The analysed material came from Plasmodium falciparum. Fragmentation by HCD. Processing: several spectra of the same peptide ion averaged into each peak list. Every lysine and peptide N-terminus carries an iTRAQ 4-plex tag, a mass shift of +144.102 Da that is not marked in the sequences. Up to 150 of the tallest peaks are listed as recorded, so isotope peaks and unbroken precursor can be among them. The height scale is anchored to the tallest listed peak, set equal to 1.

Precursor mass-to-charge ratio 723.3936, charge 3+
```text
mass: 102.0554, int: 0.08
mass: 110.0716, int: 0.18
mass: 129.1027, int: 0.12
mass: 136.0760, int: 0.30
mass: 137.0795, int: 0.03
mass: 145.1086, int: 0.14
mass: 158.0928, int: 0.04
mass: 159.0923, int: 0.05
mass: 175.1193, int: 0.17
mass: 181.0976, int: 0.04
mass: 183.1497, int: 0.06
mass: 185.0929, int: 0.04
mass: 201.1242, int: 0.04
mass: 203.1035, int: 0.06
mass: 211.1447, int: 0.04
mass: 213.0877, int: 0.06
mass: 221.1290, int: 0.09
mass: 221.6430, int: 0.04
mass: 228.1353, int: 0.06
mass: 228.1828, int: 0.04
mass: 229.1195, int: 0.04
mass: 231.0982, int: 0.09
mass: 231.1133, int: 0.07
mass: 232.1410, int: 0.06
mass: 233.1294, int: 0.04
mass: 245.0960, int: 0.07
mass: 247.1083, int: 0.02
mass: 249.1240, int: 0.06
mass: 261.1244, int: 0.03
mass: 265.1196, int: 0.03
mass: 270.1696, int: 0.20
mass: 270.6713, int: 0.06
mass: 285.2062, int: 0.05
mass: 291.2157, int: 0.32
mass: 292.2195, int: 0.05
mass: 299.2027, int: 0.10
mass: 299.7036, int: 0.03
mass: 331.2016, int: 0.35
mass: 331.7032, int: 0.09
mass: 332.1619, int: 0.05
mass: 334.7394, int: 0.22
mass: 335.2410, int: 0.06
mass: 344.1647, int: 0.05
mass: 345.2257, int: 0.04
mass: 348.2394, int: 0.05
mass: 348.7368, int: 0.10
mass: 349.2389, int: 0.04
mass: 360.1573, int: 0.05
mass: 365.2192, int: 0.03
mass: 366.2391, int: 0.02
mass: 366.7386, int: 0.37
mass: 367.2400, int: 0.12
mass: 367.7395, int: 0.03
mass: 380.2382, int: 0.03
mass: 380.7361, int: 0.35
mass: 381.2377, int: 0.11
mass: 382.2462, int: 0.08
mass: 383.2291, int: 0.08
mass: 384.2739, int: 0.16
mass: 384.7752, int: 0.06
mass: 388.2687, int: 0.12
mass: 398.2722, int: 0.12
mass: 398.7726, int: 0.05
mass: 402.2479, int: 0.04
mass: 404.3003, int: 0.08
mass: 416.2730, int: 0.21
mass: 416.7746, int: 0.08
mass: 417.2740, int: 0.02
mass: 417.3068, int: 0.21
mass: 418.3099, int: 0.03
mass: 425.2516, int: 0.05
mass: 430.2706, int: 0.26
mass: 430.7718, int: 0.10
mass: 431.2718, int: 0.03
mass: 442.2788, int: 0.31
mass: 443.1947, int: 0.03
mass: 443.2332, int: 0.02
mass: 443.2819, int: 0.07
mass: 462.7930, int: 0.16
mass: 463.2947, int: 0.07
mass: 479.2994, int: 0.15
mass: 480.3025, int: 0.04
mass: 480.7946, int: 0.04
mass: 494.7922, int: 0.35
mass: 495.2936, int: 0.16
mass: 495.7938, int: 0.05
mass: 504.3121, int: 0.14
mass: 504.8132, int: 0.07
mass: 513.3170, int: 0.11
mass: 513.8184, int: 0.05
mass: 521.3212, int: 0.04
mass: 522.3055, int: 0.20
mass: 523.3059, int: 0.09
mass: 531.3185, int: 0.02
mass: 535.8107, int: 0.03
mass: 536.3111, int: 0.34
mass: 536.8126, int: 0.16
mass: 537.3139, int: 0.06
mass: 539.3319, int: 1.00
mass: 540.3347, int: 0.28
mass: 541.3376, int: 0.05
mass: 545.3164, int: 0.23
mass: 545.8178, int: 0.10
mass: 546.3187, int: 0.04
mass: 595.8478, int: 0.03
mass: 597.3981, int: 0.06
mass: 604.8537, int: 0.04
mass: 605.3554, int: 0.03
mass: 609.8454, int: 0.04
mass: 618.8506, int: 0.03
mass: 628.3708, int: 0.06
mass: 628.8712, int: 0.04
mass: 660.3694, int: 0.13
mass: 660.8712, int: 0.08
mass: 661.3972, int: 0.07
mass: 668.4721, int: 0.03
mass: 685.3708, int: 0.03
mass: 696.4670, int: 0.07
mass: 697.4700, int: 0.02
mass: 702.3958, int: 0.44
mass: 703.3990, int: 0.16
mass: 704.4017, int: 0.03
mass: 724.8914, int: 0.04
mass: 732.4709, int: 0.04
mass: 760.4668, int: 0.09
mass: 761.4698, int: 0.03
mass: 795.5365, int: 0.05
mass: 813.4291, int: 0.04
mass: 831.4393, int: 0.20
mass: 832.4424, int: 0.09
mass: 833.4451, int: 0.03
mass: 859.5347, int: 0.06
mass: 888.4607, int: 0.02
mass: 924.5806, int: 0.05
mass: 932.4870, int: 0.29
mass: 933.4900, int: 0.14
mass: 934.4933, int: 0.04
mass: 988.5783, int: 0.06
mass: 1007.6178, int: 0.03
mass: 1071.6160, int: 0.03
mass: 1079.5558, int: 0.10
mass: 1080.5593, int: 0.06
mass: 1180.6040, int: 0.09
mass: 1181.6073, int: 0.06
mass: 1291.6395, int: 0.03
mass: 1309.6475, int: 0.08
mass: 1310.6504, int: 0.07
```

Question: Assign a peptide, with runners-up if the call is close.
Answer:
#1 KPM[Oxidation]VVETFTEYPPLGR	high, 99%

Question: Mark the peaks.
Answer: 175.1193 is y1, 232.1410 is y2, 345.2257 is y3, 442.2788 is y4, 221.6430 is y4^2, 539.3319 is y5, 270.1696 is y5^2, 702.3958 is y6, 831.4393 is y7, 932.4870 is y8, 1079.5558 is y9, 1180.6040 is y10, 1309.6475 is y11, 417.3068 is b1, 661.3972 is b3, 331.2016 is b3^2, 760.4668 is b4, 380.7361 is b4^2, 859.5347 is b5, 430.2706 is b5^2, 988.5783 is b6, 494.7922 is b6^2, 545.3164 is b7^2, 618.8506 is b8^2, 158.0928 is y1-NH3, 425.2516 is y4-NH3, 522.3055 is y5-NH3, 685.3708 is y6-NH3, 813.4291 is y7-H2O, 1291.6395 is y11-H2O, 597.3981 is b3-CH4SO, 696.4670 is b4-CH4SO, 795.5365 is b5-CH4SO, 924.5806 is b6-CH4SO, 1071.6160 is b7-H2O, 536.3111 is b7-H2O^2, 609.8454 is b8-H2O^2, 660.3694 is b9-H2O^2, 732.4709 is a4, 183.1497 is PL-CO internal, 201.1242 is VE-CO internal, 203.1035 is ET-CO internal, 211.1447 is PL internal, 213.0877 is ET-H2O internal, 221.1290 is TF-CO internal, 229.1195 is VE internal, 231.0982 is ET internal, 231.1133 is TF-H2O internal, 233.1294 is YP-CO internal, 245.0960 is PM[Oxidation] internal, 247.1083 is M[Oxidation]V internal, 249.1240 is TF internal, 261.1244 is YP internal, 344.1647 is PM[Oxidation]V internal, 365.2192 is PPLG internal, 443.2332 is PM[Oxidation]VV internal, 102.0554 is immonium E, 136.0760 is immonium Y, 145.1086 is whole tag, 137.0795 is immonium Y M+1, 270.6713 is y5^2 M+1, 331.7032 is b3^2 M+1, 381.2377 is b4^2 M+1, 418.3099 is b1 M+1, 430.7718 is b5^2 M+1, 431.2718 is b5^2 M+2, 443.2819 is y4 M+1, 495.2936 is b6^2 M+1, 495.7938 is b6^2 M+2, 523.3059 is y5-NH3 M+1, 536.8126 is b7-H2O^2 M+1, 537.3139 is b7-H2O^2 M+2, 540.3347 is y5 M+1, 541.3376 is y5 M+2, 545.8178 is b7^2 M+1, 546.3187 is b7^2 M+2, 660.8712 is b9-H2O^2 M+1, 697.4700 is b4-CH4SO M+1, 703.3990 is y6 M+1, 704.4017 is y6 M+2, 761.4698 is b4 M+1, 832.4424 is y7 M+1, 833.4451 is y7 M+2, 933.4900 is y8 M+1, 934.4933 is y8 M+2, 1080.5593 is y9 M+1, 1181.6073 is y10 M+1, 1310.6504 is y11 M+1

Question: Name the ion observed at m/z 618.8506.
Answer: At m/z 618.8506: b8^2, corresponding to the first 8 residues (KPMVVETF), charge 2+.

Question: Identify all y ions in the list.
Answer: y1, y2, y3, y4, y5, y6, y7, y8, y9, y10 and y11.